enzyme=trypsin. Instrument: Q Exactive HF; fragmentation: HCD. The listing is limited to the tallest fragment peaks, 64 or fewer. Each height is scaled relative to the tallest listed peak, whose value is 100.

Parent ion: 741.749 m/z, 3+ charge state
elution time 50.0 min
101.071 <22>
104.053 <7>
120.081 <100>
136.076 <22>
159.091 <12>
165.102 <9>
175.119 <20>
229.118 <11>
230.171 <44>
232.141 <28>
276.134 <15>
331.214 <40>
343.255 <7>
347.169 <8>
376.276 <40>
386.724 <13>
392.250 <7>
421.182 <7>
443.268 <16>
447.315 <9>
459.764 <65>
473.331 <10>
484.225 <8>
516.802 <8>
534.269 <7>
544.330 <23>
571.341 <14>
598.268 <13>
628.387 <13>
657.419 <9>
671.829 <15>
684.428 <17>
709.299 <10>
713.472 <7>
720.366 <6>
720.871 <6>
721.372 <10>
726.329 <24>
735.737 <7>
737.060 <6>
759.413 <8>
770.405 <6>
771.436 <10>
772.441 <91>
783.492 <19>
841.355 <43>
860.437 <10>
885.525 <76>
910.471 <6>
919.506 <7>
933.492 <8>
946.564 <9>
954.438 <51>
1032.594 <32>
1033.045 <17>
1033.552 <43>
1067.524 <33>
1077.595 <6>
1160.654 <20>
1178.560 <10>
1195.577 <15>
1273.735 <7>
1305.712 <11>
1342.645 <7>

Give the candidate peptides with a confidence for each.
[+229.1629]-GVNAIVYMIDAADREK[+229.1629]
Est. probability: 0.99

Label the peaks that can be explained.
104.053 Imm-M | 136.076 Imm-Y | 230.171 intact tag | 331.214 y3++ | 376.276 y1 | 459.764 y6++ | 571.341 b4 | 684.428 b5 | 720.871 y10++ | 721.372 y10++ iso1 | 735.737 precursor-H2O+++ | 759.413 y4-NH3 | 770.405 y11++ | 783.492 b6 | 946.564 b7 | 1033.552 y7 | 1077.595 b8 | 1305.712 b10

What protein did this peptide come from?
ADP-ribosylation factor-like protein 8B (Arl8b, Q66HA6), residues 88 to 103.

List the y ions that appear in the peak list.
y1, y3, y6, y7, y10 and y11.